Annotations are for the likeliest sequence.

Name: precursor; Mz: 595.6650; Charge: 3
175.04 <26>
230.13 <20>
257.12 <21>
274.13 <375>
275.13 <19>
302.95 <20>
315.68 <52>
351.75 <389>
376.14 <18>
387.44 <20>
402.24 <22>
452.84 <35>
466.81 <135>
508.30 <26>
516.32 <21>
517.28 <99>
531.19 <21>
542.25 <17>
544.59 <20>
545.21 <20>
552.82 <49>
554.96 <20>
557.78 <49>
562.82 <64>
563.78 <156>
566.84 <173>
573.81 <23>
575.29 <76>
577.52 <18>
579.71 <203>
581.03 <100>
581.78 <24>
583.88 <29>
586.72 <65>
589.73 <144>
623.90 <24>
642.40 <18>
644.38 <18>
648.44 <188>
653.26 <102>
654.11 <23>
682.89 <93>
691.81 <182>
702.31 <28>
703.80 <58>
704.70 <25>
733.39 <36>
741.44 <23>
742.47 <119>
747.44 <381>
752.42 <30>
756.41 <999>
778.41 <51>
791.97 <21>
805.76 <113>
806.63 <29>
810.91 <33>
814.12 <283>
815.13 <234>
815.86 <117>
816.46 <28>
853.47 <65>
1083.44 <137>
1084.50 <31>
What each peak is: y1 +R (175.04) | y2 +V (274.13) | y5 +YSE (653.26) | y6 +V (752.42) | y7 +T (853.47) | y9 +TE (1083.44) | b2 +[+229.1629]-K[+229.1629]D (702.31) | b2²⁺ (351.75) | b3²⁺ +T (402.24) | b4²⁺ +E (466.81) | b5²⁺ +T (517.28) | b6²⁺ +V (566.84) | b7²⁺ +Y (648.44) | b8²⁺ +S (691.81) | b9²⁺ +E (756.41) | b10²⁺ +V (805.76) | y2-NH3 (257.12) | b8-H2O²⁺ (682.89) | b9-H2O²⁺ (747.44) | precursor-H2O³⁺ (589.73) | y5 M+1 (654.11) | y9 M+1 (1084.50)
Best candidate: [+229.1629]-K[+229.1629]DTETVYSEVR
Est. probability: 0.99
Alternatives: none
Chemical formula: C72[13C]8H131N17[15N]2O26 | Calculated mass: 1783.9722 Da | Bond coverage: 9 of 10 | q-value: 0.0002 | Precursor neutral mass: 1783.973 Da

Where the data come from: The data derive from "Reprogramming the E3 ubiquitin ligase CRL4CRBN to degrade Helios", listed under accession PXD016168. Source organism: Homo sapiens. Sample conditions: run type: fraction series; strain: Jurkat; material: cells; health: T-cell acute lymphoblastic leukemia cell line; time: 4 hours; tmt channels: vehicle (DMSO) x3, ALV1 1 µM, ALV2 1 µM; fraction: 5. Digested with trypsin. Precursors were fragmented using CID; instrument: Orbitrap Fusion Lumos. Fragment m/z values are accurate only to about 0.5.